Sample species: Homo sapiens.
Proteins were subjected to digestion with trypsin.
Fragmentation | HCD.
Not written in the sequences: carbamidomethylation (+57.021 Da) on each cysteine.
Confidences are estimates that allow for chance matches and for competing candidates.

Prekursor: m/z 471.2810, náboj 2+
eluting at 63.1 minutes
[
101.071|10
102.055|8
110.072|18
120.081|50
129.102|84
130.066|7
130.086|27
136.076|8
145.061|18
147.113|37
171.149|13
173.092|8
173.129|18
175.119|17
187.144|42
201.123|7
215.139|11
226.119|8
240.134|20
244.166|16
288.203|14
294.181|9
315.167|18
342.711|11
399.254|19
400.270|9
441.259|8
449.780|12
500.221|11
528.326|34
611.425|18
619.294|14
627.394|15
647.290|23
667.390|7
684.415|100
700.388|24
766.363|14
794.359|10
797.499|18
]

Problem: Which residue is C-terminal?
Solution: K, lysine.

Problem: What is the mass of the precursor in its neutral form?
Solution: 940.547 Da; that is (m/z − 1.00728) times 2.

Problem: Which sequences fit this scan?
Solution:
1. (carb)-TLGVQRPK: 0.99

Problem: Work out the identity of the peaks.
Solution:
immonium Q	101.071
y1-H2O	129.102
y1-NH3	130.086
b1	145.061
y1	147.113
b2-H2O	240.134
y2	244.166
b3	315.167
y6^2	342.711
y7^2	399.254
y3	400.270
internal GVQR	441.259
y4	528.326
y5	627.394
y6-NH3	667.390
y6	684.415
y7	797.499

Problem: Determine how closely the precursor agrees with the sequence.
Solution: That is an error of +2.2 ppm, since the calculated m/z is 471.2800.

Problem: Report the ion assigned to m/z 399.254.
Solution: The peak at m/z 399.254 belongs to y7^2, i.e. the last 7 residues (LGVQRPK), charge 2+.